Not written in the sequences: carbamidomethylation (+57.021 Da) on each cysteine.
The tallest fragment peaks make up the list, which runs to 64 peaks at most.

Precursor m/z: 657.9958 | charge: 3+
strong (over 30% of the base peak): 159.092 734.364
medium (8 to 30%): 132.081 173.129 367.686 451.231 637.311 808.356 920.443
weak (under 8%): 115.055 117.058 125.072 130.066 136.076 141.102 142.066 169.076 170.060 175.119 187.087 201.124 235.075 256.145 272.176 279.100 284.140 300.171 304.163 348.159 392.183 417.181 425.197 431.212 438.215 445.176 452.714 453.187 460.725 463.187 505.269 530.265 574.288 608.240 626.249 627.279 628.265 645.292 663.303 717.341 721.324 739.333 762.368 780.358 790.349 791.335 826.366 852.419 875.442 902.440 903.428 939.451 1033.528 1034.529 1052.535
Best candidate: SISM[+15.9949]IDYLIWPWFER, confident, 98%
Calculated mass: 1970.9601 Da
Error: +2.8 ppm
Explained intensity: 82%
Backbone bonds with an ion: 10 of 14
Protein: Glutathione S-transferase omega-1 (GSTO1, P78417)
Location: 169-183
Precursor neutral mass: 1970.966 Da
Residues the ladder does not order: S1-I2, S3-D6
Matched peaks: 136.076 [imm(Y)], 159.092 [imm(W)], 173.129 [a2], 175.119 [y1], 201.124 [b2], 235.075 [int. SM[+15.9949]], 256.145 [int. WP-CO], 272.176 [int. IW-CO], 279.100 [int. DY], 284.140 [int. WP], 300.171 [int. IW], 304.163 [y2], 348.159 [int. ISM[+15.9949]], 367.686 [y5++], 392.183 [int. IDY], 417.181 [b4-H2O], 431.212 [int. PWF], 451.231 [y3], 460.725 [y6++], 463.187 [int. SM[+15.9949]ID], 505.269 [int. IDYL], 530.265 [b5-H2O], 637.311 [y4], 645.292 [b6-H2O], 663.303 [b6], 717.341 [y5-NH3], 734.364 [y5], 762.368 [b7-CH4SO], 808.356 [b7-H2O], 826.366 [b7], 902.440 [y6-H2O], 920.443 [y6], 939.451 [b8], 1033.528 [y7], 1034.529 [b9-H2O], 1052.535 [b9]

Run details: Sample origin: Homo sapiens. Frag. method: HCD.